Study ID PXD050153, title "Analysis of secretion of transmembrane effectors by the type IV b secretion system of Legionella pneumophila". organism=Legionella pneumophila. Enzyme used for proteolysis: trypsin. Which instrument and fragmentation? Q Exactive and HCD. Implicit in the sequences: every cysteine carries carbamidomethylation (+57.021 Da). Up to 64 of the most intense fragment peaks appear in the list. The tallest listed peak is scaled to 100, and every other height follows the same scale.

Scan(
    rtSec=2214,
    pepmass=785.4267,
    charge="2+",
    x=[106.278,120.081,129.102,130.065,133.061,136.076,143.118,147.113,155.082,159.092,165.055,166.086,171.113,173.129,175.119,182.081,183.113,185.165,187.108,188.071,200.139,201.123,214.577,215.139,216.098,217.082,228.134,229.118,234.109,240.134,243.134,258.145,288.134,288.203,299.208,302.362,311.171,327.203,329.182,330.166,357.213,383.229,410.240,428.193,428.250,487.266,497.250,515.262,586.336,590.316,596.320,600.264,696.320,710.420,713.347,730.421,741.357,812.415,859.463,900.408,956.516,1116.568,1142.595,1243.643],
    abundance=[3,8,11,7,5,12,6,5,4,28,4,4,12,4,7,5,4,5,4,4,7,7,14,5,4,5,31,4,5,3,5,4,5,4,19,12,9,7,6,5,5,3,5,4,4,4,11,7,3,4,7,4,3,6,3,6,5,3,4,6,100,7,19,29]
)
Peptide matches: {"VAGVTWPENQLSIR": 0.99}
Modifications: none
Molecular formula: C70H112N20O21
Monoisotopic mass: 1568.8311 Da
Precursor error: +4.9 ppm
Backbone bonds with an ion: 9 of 13
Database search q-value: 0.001
Precursor neutral mass: 1568.839 Da
Order not shown by the fragments: V1-A2, N9-S12
Peaks accounted for:
* 143.118 = a2
* 159.092 = Imm-W
* 171.113 = b2
* 173.129 = VT-CO internal
* 175.119 = y1
* 183.113 = VT-H2O internal
* 200.139 = a3
* 201.123 = VT internal
* 228.134 = b3
* 240.134 = GVT-H2O internal
* 258.145 = GVT internal
* 288.134 = TW internal
* 288.203 = y2
* 299.208 = a4
* 311.171 = QLS-H2O internal
* 327.203 = b4
* 329.182 = QLS internal
* 410.240 = b5-H2O
* 428.250 = b5
* 596.320 = b6-H2O
* 730.421 = y6
* 859.463 = y7
* 956.516 = y8
* 1142.595 = y9
* 1243.643 = y10